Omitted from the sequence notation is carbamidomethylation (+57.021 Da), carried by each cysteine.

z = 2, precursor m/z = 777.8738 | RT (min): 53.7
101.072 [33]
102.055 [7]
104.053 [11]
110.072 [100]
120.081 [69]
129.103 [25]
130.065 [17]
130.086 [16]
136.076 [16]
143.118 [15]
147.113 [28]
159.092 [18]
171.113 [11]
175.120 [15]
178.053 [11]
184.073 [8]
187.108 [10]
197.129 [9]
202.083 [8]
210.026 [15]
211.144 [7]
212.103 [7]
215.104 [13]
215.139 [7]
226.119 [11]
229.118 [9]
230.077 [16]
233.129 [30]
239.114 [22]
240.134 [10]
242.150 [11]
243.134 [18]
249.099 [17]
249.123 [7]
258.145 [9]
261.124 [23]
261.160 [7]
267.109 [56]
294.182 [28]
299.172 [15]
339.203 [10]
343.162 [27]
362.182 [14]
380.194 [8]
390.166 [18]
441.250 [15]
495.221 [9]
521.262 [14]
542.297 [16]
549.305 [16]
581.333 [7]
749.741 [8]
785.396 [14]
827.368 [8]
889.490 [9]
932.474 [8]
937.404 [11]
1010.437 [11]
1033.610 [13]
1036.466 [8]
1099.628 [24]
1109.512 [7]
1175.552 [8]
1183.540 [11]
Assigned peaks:
Q immonium	101.072
E immonium	102.055
H immonium	110.072
F immonium	120.081
y1-H2O	129.103
y1-NH3	130.086
y1	147.113
W immonium	159.092
int. EI-CO	215.139
int. ID	229.118
a2	239.114
int. EI	243.134
b2-H2O	249.099
int. TF	249.123
b2	267.109
y2	294.182
b3-H2O	362.182
b3	380.194
y3	441.250
b4	495.221
y4	542.297
y6	785.396
b7	827.368
y7	932.474
y9	1175.552
Peptide: HEIDQFGWTFFK
ID confidence: confident, 99%
Mass error: +1.8 ppm
Explained intensity: 53%
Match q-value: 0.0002
Stretches of unproven order: H1-E2

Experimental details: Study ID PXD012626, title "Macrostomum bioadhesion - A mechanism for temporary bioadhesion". Sample organism: Macrostomum lignano. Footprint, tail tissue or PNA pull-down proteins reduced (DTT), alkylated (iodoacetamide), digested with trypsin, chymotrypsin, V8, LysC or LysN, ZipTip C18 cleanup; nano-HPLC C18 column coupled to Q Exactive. Experimental condition: strain: DV1; material: tail tissue; extract: deglycosylated. The digesting enzyme was trypsin. Instrument and fragmentation method: Q Exactive, HCD.